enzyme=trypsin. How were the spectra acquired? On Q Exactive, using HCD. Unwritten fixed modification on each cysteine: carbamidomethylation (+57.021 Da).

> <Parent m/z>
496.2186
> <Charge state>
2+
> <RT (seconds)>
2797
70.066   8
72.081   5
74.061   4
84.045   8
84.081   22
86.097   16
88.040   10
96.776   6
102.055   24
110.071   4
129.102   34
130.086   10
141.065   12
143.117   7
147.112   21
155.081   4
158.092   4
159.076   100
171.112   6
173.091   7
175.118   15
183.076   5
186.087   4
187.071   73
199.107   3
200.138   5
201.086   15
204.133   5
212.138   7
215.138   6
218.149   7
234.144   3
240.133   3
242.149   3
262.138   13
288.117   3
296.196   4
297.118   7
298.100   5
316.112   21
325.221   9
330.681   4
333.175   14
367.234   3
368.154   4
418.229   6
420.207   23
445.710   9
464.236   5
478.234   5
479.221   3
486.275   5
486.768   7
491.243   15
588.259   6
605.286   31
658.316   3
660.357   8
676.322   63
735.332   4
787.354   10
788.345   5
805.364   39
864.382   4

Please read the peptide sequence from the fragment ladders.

Precursor (2+) at m/z 496.2186: neutral mass 990.423 Da.

y-ion ladder, read starting at the C-terminus, from H2O plus a proton (19.018):
y1 147.112: +128.094 = K
y2 262.138: +115.026 = D
y3 333.175: +71.037 = A
y4 420.207: +87.032 = S
y5 491.243: +71.036 = A
y6 605.286: +114.043 = N
y7 676.322: +71.036 = A
y8 805.364: +129.042 = E
Taking the last y ion from MH+ leaves 186.07 = maybe W, or A + D, or E + G; order not shown

b ladder as read from the N-terminus, with a proton (1.007) as the base:
b 187.071: +186.064 = maybe W, or A + D, or E + G; order not shown
b 316.112: +129.041 = E

Putting the steps together: (186.064 Da)EANASADK. This is not a full sequence.

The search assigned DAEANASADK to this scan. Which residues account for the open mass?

- DA: calculated 186.064, observed 186.064
Whole peptide: calculated 990.425 Da, measured 990.423.

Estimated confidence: 0.99
Explained peaks: immonium E-H2O at 84.045, immonium K-NH3 at 84.081, a1 at 88.040, immonium E at 102.055, y1-H2O at 129.102, y1-NH3 at 130.086, y1 at 147.112, internal AN-CO at 158.092, a2 at 159.076, internal AE-CO at 173.091, internal AE-H2O at 183.076, internal AN at 186.087, b2 at 187.071, internal AE at 201.086, y2 at 262.138, a3 at 288.117, b3-H2O at 298.100, b3 at 316.112, y3 at 333.175, y4 at 420.207, y5 at 491.243, y6-NH3 at 588.259, y6 at 605.286, y7-H2O at 658.316, y7 at 676.322, y8-H2O at 787.354, y8-NH3 at 788.345, y8 at 805.364